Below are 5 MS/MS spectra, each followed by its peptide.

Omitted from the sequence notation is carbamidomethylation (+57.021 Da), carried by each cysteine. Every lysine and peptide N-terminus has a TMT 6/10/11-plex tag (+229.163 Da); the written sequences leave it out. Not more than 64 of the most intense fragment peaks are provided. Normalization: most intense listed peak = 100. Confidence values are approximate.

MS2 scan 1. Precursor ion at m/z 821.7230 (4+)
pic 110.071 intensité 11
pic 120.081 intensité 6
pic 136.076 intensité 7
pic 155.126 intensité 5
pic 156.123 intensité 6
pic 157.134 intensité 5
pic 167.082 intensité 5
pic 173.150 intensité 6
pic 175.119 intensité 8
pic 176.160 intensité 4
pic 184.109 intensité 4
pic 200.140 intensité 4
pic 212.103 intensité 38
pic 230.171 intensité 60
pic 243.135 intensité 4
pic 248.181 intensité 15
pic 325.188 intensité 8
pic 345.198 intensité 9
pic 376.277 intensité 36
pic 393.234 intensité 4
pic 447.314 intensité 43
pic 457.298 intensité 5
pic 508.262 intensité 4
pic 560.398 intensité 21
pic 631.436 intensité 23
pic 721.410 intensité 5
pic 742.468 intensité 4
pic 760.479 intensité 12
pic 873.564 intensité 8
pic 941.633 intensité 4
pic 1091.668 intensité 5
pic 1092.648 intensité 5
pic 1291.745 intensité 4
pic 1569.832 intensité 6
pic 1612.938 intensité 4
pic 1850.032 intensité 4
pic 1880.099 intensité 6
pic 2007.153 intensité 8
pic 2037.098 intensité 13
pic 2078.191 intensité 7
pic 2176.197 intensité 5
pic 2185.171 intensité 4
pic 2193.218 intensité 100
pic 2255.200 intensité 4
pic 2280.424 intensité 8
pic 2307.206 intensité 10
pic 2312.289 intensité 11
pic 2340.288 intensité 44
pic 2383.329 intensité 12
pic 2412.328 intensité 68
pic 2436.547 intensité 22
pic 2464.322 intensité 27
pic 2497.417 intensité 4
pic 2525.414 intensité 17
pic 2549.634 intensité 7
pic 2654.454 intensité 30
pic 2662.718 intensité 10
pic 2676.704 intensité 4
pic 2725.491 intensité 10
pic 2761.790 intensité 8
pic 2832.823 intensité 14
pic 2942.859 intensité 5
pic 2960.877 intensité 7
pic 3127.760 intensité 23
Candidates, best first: {"DYVQKAQTKEQADFAIEALAK": 0.95}
Theoretical neutral mass: 3282.8635 Da; Precursor mass error: -0.2 ppm
Peak assignments:
pic 110.071 intensité 11 <?>
pic 120.081 intensité 6 <F immonium>
pic 136.076 intensité 7 <Y immonium>
pic 155.126 intensité 5 <?>
pic 156.123 intensité 6 <?>
pic 157.134 intensité 5 <?>
pic 167.082 intensité 5 <?>
pic 173.150 intensité 6 <?>
pic 175.119 intensité 8 <?>
pic 176.160 intensité 4 <?>
pic 184.109 intensité 4 <?>
pic 200.140 intensité 4 <?>
pic 212.103 intensité 38 <?>
pic 230.171 intensité 60 <whole tag>
pic 243.135 intensité 4 <?>
pic 248.181 intensité 15 <?>
pic 325.188 intensité 8 <?>
pic 345.198 intensité 9 <b1>
pic 376.277 intensité 36 <y1>
pic 393.234 intensité 4 <?>
pic 447.314 intensité 43 <y2>
pic 457.298 intensité 5 <?>
pic 508.262 intensité 4 <b2>
pic 560.398 intensité 21 <y3>
pic 631.436 intensité 23 <y4>
pic 721.410 intensité 5 <?>
pic 742.468 intensité 4 <y5-H2O>
pic 760.479 intensité 12 <y5>
pic 873.564 intensité 8 <y6>
pic 941.633 intensité 4 <?>
pic 1091.668 intensité 5 <y8>
pic 1092.648 intensité 5 <b5>
pic 1291.745 intensité 4 <b7>
pic 1569.832 intensité 6 <?>
pic 1612.938 intensité 4 <?>
pic 1850.032 intensité 4 <?>
pic 1880.099 intensité 6 <?>
pic 2007.153 intensité 8 <b11>
pic 2037.098 intensité 13 <?>
pic 2078.191 intensité 7 <b12>
pic 2176.197 intensité 5 <b13-NH3>
pic 2185.171 intensité 4 <?>
pic 2193.218 intensité 100 <b13>
pic 2255.200 intensité 4 <?>
pic 2280.424 intensité 8 <?>
pic 2307.206 intensité 10 <?>
pic 2312.289 intensité 11 <a14>
pic 2340.288 intensité 44 <b14>
pic 2383.329 intensité 12 <?>
pic 2412.328 intensité 68 <?>
pic 2436.547 intensité 22 <?>
pic 2464.322 intensité 27 <?>
pic 2497.417 intensité 4 <?>
pic 2525.414 intensité 17 <?>
pic 2549.634 intensité 7 <?>
pic 2654.454 intensité 30 <?>
pic 2662.718 intensité 10 <?>
pic 2676.704 intensité 4 <?>
pic 2725.491 intensité 10 <?>
pic 2761.790 intensité 8 <?>
pic 2832.823 intensité 14 <?>
pic 2942.859 intensité 5 <?>
pic 2960.877 intensité 7 <?>
pic 3127.760 intensité 23 <?>

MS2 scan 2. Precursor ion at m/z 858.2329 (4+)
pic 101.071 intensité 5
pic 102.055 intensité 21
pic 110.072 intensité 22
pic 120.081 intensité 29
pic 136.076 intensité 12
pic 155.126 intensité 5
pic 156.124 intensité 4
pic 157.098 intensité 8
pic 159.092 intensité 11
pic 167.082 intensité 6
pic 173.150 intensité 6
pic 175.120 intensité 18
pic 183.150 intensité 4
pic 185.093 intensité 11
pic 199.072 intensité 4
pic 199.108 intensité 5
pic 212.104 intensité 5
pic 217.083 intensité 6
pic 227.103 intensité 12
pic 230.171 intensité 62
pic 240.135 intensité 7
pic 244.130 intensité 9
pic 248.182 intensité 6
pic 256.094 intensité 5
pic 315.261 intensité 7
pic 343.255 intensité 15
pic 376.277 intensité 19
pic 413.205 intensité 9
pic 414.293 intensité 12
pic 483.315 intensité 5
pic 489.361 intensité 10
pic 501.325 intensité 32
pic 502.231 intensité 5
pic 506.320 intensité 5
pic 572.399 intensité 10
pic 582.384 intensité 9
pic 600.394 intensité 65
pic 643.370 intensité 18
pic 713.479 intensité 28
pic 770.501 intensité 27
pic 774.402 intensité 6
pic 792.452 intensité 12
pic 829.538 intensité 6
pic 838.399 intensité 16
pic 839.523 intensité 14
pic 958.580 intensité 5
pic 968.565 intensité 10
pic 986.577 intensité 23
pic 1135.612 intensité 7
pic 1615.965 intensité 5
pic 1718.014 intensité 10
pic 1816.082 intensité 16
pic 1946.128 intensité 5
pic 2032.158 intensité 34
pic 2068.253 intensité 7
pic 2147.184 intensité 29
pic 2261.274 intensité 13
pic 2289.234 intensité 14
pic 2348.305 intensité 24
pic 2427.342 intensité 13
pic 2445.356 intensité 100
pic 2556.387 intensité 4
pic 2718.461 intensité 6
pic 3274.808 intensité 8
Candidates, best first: {"LASVLGSEPSLDSEVTSKLKSYEFR": 0.99}
Theoretical neutral mass: 3428.9011 Da; Precursor mass error: +0.4 ppm
Peak assignments:
pic 101.071 intensité 5 <?>
pic 102.055 intensité 21 <E immonium>
pic 110.072 intensité 22 <?>
pic 120.081 intensité 29 <F immonium>
pic 136.076 intensité 12 <Y immonium>
pic 155.126 intensité 5 <?>
pic 156.124 intensité 4 <?>
pic 157.098 intensité 8 <int PS-CO>
pic 159.092 intensité 11 <?>
pic 167.082 intensité 6 <int PS-H2O>
pic 173.150 intensité 6 <?>
pic 175.120 intensité 18 <y1>
pic 183.150 intensité 4 <?>
pic 185.093 intensité 11 <int PS>
pic 199.072 intensité 4 <int SE-H2O>
pic 199.108 intensité 5 <int EP-CO>
pic 212.104 intensité 5 <?>
pic 217.083 intensité 6 <int SE>
pic 227.103 intensité 12 <int EP>
pic 230.171 intensité 62 <whole tag>
pic 240.135 intensité 7 <?>
pic 244.130 intensité 9 <?>
pic 248.182 intensité 6 <?>
pic 256.094 intensité 5 <?>
pic 315.261 intensité 7 <a1>
pic 343.255 intensité 15 <b1>
pic 376.277 intensité 19 <?>
pic 413.205 intensité 9 <int PSLD>
pic 414.293 intensité 12 <b2>
pic 483.315 intensité 5 <b3-H2O>
pic 489.361 intensité 10 <?>
pic 501.325 intensité 32 <b3>
pic 502.231 intensité 5 <?>
pic 506.320 intensité 5 <?>
pic 572.399 intensité 10 <a4>
pic 582.384 intensité 9 <b4-H2O>
pic 600.394 intensité 65 <b4>
pic 643.370 intensité 18 <?>
pic 713.479 intensité 28 <b5>
pic 770.501 intensité 27 <b6>
pic 774.402 intensité 6 <?>
pic 792.452 intensité 12 <?>
pic 829.538 intensité 6 <?>
pic 838.399 intensité 16 <?>
pic 839.523 intensité 14 <b7-H2O>
pic 958.580 intensité 5 <a8>
pic 968.565 intensité 10 <b8-H2O>
pic 986.577 intensité 23 <b8>
pic 1135.612 intensité 7 <?>
pic 1615.965 intensité 5 <y9>
pic 1718.014 intensité 10 <?>
pic 1816.082 intensité 16 <y11>
pic 1946.128 intensité 5 <?>
pic 2032.158 intensité 34 <y13>
pic 2068.253 intensité 7 <?>
pic 2147.184 intensité 29 <y14>
pic 2261.274 intensité 13 <?>
pic 2289.234 intensité 14 <?>
pic 2348.305 intensité 24 <?>
pic 2427.342 intensité 13 <y17-NH3>
pic 2445.356 intensité 100 <?>
pic 2556.387 intensité 4 <y18-NH3>
pic 2718.461 intensité 6 <?>
pic 3274.808 intensité 8 <?>

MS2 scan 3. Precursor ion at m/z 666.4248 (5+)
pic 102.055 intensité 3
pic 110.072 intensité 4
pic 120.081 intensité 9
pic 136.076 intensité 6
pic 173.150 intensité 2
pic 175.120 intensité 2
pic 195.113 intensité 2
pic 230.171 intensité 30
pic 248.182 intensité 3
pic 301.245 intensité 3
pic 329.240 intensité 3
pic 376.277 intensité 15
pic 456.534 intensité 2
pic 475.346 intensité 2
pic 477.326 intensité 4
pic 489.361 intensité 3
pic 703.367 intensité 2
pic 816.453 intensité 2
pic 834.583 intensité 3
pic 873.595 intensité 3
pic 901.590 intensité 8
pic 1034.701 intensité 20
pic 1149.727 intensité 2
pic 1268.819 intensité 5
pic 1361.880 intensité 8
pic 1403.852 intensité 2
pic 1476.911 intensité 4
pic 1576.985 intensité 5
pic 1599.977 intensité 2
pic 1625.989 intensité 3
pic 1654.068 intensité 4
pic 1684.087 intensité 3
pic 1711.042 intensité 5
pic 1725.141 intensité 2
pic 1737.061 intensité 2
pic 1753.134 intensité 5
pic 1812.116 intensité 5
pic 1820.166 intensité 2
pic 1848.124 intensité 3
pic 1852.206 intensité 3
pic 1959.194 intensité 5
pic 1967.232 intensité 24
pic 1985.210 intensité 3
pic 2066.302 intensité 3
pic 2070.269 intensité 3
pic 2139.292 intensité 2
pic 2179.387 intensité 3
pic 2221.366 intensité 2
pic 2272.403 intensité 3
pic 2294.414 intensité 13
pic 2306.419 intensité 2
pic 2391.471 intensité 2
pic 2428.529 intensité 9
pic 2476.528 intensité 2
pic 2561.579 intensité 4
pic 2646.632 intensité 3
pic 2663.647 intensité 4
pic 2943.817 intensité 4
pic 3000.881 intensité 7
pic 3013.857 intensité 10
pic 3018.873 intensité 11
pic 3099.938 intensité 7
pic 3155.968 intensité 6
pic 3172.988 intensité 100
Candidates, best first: {"VGSAKPGLQKVVDVLDSIKTK": 0.99}
Theoretical neutral mass: 3327.0879 Da; Precursor mass error: -0.1 ppm
Peak assignments:
pic 102.055 intensité 3 <?>
pic 110.072 intensité 4 <?>
pic 120.081 intensité 9 <?>
pic 136.076 intensité 6 <?>
pic 173.150 intensité 2 <?>
pic 175.120 intensité 2 <?>
pic 195.113 intensité 2 <?>
pic 230.171 intensité 30 <whole tag>
pic 248.182 intensité 3 <?>
pic 301.245 intensité 3 <a1>
pic 329.240 intensité 3 <b1>
pic 376.277 intensité 15 <y1>
pic 456.534 intensité 2 <?>
pic 475.346 intensité 2 <?>
pic 477.326 intensité 4 <y2>
pic 489.361 intensité 3 <?>
pic 703.367 intensité 2 <?>
pic 816.453 intensité 2 <?>
pic 834.583 intensité 3 <y3>
pic 873.595 intensité 3 <a5>
pic 901.590 intensité 8 <b5>
pic 1034.701 intensité 20 <y5>
pic 1149.727 intensité 2 <y6>
pic 1268.819 intensité 5 <?>
pic 1361.880 intensité 8 <y8>
pic 1403.852 intensité 2 <?>
pic 1476.911 intensité 4 <y9>
pic 1576.985 intensité 5 <?>
pic 1599.977 intensité 2 <?>
pic 1625.989 intensité 3 <?>
pic 1654.068 intensité 4 <b10>
pic 1684.087 intensité 3 <?>
pic 1711.042 intensité 5 <?>
pic 1725.141 intensité 2 <a11>
pic 1737.061 intensité 2 <?>
pic 1753.134 intensité 5 <b11>
pic 1812.116 intensité 5 <?>
pic 1820.166 intensité 2 <?>
pic 1848.124 intensité 3 <?>
pic 1852.206 intensité 3 <b12>
pic 1959.194 intensité 5 <?>
pic 1967.232 intensité 24 <b13>
pic 1985.210 intensité 3 <?>
pic 2066.302 intensité 3 <b14>
pic 2070.269 intensité 3 <?>
pic 2139.292 intensité 2 <?>
pic 2179.387 intensité 3 <b15>
pic 2221.366 intensité 2 <?>
pic 2272.403 intensité 3 <?>
pic 2294.414 intensité 13 <b16>
pic 2306.419 intensité 2 <?>
pic 2391.471 intensité 2 <?>
pic 2428.529 intensité 9 <?>
pic 2476.528 intensité 2 <b18-H2O>
pic 2561.579 intensité 4 <?>
pic 2646.632 intensité 3 <?>
pic 2663.647 intensité 4 <?>
pic 2943.817 intensité 4 <?>
pic 3000.881 intensité 7 <?>
pic 3013.857 intensité 10 <?>
pic 3018.873 intensité 11 <?>
pic 3099.938 intensité 7 <?>
pic 3155.968 intensité 6 <?>
pic 3172.988 intensité 100 <?>

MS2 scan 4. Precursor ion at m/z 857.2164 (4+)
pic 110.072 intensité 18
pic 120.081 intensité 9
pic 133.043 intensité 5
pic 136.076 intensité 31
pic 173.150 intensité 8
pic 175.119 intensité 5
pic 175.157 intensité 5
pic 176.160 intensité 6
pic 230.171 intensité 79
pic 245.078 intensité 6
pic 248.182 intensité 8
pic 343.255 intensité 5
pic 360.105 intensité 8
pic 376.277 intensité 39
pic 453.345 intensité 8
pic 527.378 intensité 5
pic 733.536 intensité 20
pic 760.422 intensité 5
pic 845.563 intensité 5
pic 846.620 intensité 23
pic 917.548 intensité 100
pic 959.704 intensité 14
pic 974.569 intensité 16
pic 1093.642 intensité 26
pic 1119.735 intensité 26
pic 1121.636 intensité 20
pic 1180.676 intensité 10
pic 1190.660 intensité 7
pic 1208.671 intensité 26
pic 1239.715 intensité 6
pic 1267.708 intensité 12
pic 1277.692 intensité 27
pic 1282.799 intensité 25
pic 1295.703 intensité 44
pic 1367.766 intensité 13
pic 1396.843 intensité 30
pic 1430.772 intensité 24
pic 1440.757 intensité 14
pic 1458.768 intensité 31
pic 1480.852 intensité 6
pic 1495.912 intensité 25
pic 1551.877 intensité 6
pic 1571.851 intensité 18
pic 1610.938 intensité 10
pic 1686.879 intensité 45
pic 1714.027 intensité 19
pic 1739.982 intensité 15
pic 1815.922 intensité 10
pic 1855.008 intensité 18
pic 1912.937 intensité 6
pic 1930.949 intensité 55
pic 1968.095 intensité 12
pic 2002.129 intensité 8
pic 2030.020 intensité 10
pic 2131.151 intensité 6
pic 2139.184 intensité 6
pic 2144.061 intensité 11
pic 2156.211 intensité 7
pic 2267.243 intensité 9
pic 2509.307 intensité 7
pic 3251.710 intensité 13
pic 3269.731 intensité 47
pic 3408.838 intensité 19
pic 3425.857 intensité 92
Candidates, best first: {"TKNDGFSSYLDEDVNYCILKK": 0.99}
Theoretical neutral mass: 3424.8360 Da; Precursor mass error: +0.1 ppm
Peak assignments:
pic 110.072 intensité 18 <?>
pic 120.081 intensité 9 <F immonium>
pic 133.043 intensité 5 <C(cam) immonium>
pic 136.076 intensité 31 <Y immonium>
pic 173.150 intensité 8 <?>
pic 175.119 intensité 5 <?>
pic 175.157 intensité 5 <?>
pic 176.160 intensité 6 <?>
pic 230.171 intensité 79 <whole tag>
pic 245.078 intensité 6 <int DE>
pic 248.182 intensité 8 <?>
pic 343.255 intensité 5 <?>
pic 360.105 intensité 8 <int DED>
pic 376.277 intensité 39 <y1>
pic 453.345 intensité 8 <?>
pic 527.378 intensité 5 <?>
pic 733.536 intensité 20 <y2>
pic 760.422 intensité 5 <?>
pic 845.563 intensité 5 <?>
pic 846.620 intensité 23 <y3>
pic 917.548 intensité 100 <b4>
pic 959.704 intensité 14 <y4>
pic 974.569 intensité 16 <b5>
pic 1093.642 intensité 26 <a6>
pic 1119.735 intensité 26 <y5>
pic 1121.636 intensité 20 <b6>
pic 1180.676 intensité 10 <a7>
pic 1190.660 intensité 7 <b7-H2O>
pic 1208.671 intensité 26 <b7>
pic 1239.715 intensité 6 <?>
pic 1267.708 intensité 12 <a8>
pic 1277.692 intensité 27 <b8-H2O>
pic 1282.799 intensité 25 <y6>
pic 1295.703 intensité 44 <b8>
pic 1367.766 intensité 13 <?>
pic 1396.843 intensité 30 <y7>
pic 1430.772 intensité 24 <a9>
pic 1440.757 intensité 14 <b9-H2O>
pic 1458.768 intensité 31 <b9>
pic 1480.852 intensité 6 <?>
pic 1495.912 intensité 25 <y8>
pic 1551.877 intensité 6 <?>
pic 1571.851 intensité 18 <b10>
pic 1610.938 intensité 10 <y9>
pic 1686.879 intensité 45 <b11>
pic 1714.027 intensité 19 <?>
pic 1739.982 intensité 15 <y10>
pic 1815.922 intensité 10 <b12>
pic 1855.008 intensité 18 <y11>
pic 1912.937 intensité 6 <b13-H2O>
pic 1930.949 intensité 55 <b13>
pic 1968.095 intensité 12 <y12>
pic 2002.129 intensité 8 <?>
pic 2030.020 intensité 10 <b14>
pic 2131.151 intensité 6 <y13>
pic 2139.184 intensité 6 <?>
pic 2144.061 intensité 11 <b15>
pic 2156.211 intensité 7 <?>
pic 2267.243 intensité 9 <?>
pic 2509.307 intensité 7 <y17>
pic 3251.710 intensité 13 <?>
pic 3269.731 intensité 47 <?>
pic 3408.838 intensité 19 <?>
pic 3425.857 intensité 92 <precursor>

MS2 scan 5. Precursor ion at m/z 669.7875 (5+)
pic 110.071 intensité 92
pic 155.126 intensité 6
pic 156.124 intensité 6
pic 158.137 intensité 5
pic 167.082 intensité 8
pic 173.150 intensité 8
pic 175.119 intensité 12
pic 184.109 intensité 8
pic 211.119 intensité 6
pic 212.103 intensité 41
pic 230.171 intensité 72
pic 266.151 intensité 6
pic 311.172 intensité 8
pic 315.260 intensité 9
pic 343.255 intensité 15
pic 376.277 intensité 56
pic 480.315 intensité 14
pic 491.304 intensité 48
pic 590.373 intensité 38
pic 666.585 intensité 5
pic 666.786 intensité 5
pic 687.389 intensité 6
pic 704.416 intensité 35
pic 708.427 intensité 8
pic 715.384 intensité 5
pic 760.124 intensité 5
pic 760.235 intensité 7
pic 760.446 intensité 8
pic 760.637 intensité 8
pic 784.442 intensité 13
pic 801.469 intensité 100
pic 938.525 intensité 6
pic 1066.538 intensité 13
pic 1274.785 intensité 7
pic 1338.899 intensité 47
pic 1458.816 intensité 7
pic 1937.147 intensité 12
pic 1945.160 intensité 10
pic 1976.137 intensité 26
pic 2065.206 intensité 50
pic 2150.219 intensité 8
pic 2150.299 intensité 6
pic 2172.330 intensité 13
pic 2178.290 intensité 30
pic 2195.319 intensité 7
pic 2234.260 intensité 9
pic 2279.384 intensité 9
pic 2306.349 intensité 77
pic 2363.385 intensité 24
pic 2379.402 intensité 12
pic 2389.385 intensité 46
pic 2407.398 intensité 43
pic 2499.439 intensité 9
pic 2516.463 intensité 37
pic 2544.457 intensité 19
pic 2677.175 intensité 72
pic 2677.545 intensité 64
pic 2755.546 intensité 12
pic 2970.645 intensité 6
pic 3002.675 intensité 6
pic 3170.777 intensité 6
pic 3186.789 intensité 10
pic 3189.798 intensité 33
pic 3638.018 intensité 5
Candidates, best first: {"LHVENEDKKGVQLQTHPNVDK": 0.99}
Theoretical neutral mass: 3343.9024 Da; Precursor mass error: -0.4 ppm
Peak assignments:
pic 110.071 intensité 92 <H immonium>
pic 155.126 intensité 6 <?>
pic 156.124 intensité 6 <?>
pic 158.137 intensité 5 <?>
pic 167.082 intensité 8 <?>
pic 173.150 intensité 8 <?>
pic 175.119 intensité 12 <?>
pic 184.109 intensité 8 <int PN-CO>
pic 211.119 intensité 6 <?>
pic 212.103 intensité 41 <int PN>
pic 230.171 intensité 72 <whole tag>
pic 266.151 intensité 6 <?>
pic 311.172 intensité 8 <int PNV>
pic 315.260 intensité 9 <a1>
pic 343.255 intensité 15 <b1>
pic 376.277 intensité 56 <y1>
pic 480.315 intensité 14 <b2>
pic 491.304 intensité 48 <y2>
pic 590.373 intensité 38 <y3>
pic 666.585 intensité 5 <?>
pic 666.786 intensité 5 <?>
pic 687.389 intensité 6 <y4-NH3>
pic 704.416 intensité 35 <y4>
pic 708.427 intensité 8 <b4>
pic 715.384 intensité 5 <?>
pic 760.124 intensité 5 <?>
pic 760.235 intensité 7 <?>
pic 760.446 intensité 8 <?>
pic 760.637 intensité 8 <?>
pic 784.442 intensité 13 <y5-NH3>
pic 801.469 intensité 100 <y5>
pic 938.525 intensité 6 <y6>
pic 1066.538 intensité 13 <b7>
pic 1274.785 intensité 7 <?>
pic 1338.899 intensité 47 <?>
pic 1458.816 intensité 7 <?>
pic 1937.147 intensité 12 <b11>
pic 1945.160 intensité 10 <?>
pic 1976.137 intensité 26 <?>
pic 2065.206 intensité 50 <b12>
pic 2150.219 intensité 8 <?>
pic 2150.299 intensité 6 <a13>
pic 2172.330 intensité 13 <?>
pic 2178.290 intensité 30 <b13>
pic 2195.319 intensité 7 <?>
pic 2234.260 intensité 9 <?>
pic 2279.384 intensité 9 <y14>
pic 2306.349 intensité 77 <b14>
pic 2363.385 intensité 24 <?>
pic 2379.402 intensité 12 <a15>
pic 2389.385 intensité 46 <b15-H2O>
pic 2407.398 intensité 43 <b15>
pic 2499.439 intensité 9 <?>
pic 2516.463 intensité 37 <a16>
pic 2544.457 intensité 19 <b16>
pic 2677.175 intensité 72 <?>
pic 2677.545 intensité 64 <?>
pic 2755.546 intensité 12 <b18>
pic 2970.645 intensité 6 <?>
pic 3002.675 intensité 6 <y20>
pic 3170.777 intensité 6 <?>
pic 3186.789 intensité 10 <?>
pic 3189.798 intensité 33 <?>
pic 3638.018 intensité 5 <?>

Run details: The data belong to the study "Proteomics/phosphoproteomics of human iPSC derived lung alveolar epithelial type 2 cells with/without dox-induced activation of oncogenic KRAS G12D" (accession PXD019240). The sample analysed here came from Homo sapiens. Cleaved with trypsin. MS used: Q Exactive HF-X. Fragments with a clear isotope pattern were recalculated as singly charged ions.